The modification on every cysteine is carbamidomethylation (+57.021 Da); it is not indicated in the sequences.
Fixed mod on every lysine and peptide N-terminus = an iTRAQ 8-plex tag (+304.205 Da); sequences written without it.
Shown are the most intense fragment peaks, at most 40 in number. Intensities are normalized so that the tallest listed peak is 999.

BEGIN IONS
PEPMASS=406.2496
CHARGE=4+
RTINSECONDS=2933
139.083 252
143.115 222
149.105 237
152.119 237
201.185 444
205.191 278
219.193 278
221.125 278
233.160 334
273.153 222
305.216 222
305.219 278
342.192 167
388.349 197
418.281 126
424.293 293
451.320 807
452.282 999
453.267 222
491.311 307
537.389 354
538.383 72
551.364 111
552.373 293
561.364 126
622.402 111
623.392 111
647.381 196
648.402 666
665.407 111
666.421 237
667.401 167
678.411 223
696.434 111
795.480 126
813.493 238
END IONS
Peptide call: FLTFLGSTK
Posterior probability: 0.99
Modifications: only the fixed ones; Chemical formula: C63[13C]14H124N16[15N]2O19; Theoretical neutral mass: 1620.9701 Da; Mass error: -0.5 ppm; Explained intensity: 44%; From protein: Heparanase (HPSE, A0ABI7XWQ8); Location: 71-79; Species: Felis catus; Precursor neutral mass: 1620.969 Da; Stretches of unproven order: L2-T3, G6-S7
Annotation: 305.216: cleaved tag; 424.293: a1; 451.320: y1; 452.282: b1; 552.373: y2; 648.402: b3-H2O; 666.421: b3; 678.411: y4-H2O; 696.434: y4; 795.480: b4-H2O; 813.493: b4

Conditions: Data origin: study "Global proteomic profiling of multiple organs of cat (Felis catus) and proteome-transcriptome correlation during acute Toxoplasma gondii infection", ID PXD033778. Source species: Felis catus. Protein digestion was performed with trypsin. MS/MS acquired on TripleTOF 5600.